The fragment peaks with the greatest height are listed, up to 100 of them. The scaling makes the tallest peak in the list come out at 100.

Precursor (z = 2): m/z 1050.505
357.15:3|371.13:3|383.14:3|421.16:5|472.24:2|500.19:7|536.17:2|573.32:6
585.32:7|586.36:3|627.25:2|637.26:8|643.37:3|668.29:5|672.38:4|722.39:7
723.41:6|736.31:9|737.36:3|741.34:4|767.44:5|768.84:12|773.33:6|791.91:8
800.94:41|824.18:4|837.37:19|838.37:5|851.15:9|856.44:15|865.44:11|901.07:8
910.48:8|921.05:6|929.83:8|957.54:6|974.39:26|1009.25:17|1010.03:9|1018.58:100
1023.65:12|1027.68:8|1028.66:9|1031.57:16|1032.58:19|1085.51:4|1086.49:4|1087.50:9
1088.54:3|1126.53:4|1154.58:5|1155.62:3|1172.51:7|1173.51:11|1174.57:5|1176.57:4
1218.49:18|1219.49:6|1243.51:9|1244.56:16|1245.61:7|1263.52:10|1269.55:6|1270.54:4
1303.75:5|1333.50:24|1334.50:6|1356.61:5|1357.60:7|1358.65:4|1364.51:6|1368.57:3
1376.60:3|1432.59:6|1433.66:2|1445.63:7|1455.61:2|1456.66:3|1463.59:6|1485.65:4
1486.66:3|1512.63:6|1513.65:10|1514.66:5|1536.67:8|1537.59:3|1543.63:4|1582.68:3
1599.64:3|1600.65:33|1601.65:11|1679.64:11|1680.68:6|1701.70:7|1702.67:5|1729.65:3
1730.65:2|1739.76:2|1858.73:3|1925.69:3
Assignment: [+57.0215]-ALEEPAVDMLHTVTDM[+15.9949]VR (70%)
Fragment matches: 800.94 -> y14 2+ | 1600.65 -> y14 | 974.39 -> y8 | 1333.50 -> y11 | 837.37 -> y7 | 1218.49 -> y10 | 856.44 -> y15-H2O 2+ | 1601.65 -> y14 M+1 | 1679.64 -> b15 | 865.44 -> y15 2+ | 1263.52 -> b11 | 1087.50 -> y9 | 736.31 -> y6 | 1536.67 -> a14 | 929.83 -> y16 2+ | 637.26 -> y5 | 791.91 -> y14-H2O 2+ | 1445.63 -> b13-H2O | 500.19 -> b4 | 1364.51 -> b12 | 1680.68 -> b15 M+1 | 1334.50 -> y11 M+1 | 1463.59 -> b13 | 1432.59 -> y12 | 1219.49 -> y10 M+1 | 668.29 -> b6 | 838.37 -> y7 M+1 | 767.44 -> b7 | 421.16 -> y3 | 1126.53 -> b10 | 1485.65 -> y13-H2O | 1582.68 -> y14-H2O | 1729.65 -> y15 | 1858.73 -> y16 | 1088.54 -> y9 M+1 | 371.13 -> b3 | 737.36 -> y6 M+1 | 1925.69 -> b17 | 536.17 -> y4 | 1730.65 -> y15 M+1 | 472.24 -> a4 | 1433.66 -> y12 M+1

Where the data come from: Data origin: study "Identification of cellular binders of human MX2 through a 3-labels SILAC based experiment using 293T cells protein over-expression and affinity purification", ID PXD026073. Sampled organism(s): Homo sapiens. Conditions of this sample: strain: 293T; material: cell lysate; extract: streptavidin affinity purification. Cleavage enzyme: trypsin. Analysis was carried out on LTQ Orbitrap Velos. Fragments were measured at unit resolution, so match them within 0.5 m/z.